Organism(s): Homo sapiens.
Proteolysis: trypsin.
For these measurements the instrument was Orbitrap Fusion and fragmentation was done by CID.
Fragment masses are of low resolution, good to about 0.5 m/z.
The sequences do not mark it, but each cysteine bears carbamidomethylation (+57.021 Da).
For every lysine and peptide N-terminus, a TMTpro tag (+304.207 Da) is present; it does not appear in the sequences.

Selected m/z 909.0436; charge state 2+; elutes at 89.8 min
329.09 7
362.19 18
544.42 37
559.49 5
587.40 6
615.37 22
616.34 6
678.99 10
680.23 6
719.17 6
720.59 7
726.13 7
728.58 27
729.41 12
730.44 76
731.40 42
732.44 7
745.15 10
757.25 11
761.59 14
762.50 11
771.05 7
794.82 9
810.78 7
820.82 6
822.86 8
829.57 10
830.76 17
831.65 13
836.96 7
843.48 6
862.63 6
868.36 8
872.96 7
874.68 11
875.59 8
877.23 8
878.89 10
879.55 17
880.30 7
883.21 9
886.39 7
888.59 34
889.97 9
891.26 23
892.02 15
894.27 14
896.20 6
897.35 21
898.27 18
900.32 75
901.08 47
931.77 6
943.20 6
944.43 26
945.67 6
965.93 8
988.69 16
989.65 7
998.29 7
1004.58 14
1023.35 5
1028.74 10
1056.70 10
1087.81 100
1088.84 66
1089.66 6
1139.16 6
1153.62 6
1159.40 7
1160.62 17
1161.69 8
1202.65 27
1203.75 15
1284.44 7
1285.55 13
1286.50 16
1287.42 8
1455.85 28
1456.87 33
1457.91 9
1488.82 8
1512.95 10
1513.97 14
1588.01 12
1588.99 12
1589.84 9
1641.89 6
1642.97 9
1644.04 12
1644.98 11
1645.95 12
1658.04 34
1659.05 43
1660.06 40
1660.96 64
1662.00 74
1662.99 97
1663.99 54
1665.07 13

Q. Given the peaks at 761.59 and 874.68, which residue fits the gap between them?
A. The residue matching the gap of 113.09 is leucine or isoleucine (L/I), residue mass 113.08.

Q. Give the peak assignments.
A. 329.09 [y3 +GPR]; 761.59 [y4 +K]; 874.68 [y5 +L]; 988.69 [y6 +N]; 1087.81 [y7 +V]; 544.42 [y7^2]; 1202.65 [y8 +D]; 1455.85 [y11 +PGV]; 728.58 [y11^2]; 362.19 [b1 +G]; 615.37 [b4 +PGV]; 730.44 [b5 +D]; 829.57 [b6 +V]; 1056.70 [b8 +NL]; 1488.82 [b9 +K]; 745.15 [b9^2]; 1642.97 [b11 +GP]; 587.40 [a4]; 900.32 [p-H2O^2]; 616.34 [b4 isotope]; 731.40 [b5 isotope]; 875.59 [y5 isotope]; 989.65 [y6 isotope]; 1088.84 [y7 isotope]; 1203.75 [y8 isotope]

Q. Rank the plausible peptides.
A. GPGVDVNLKGPR
Probability: 99%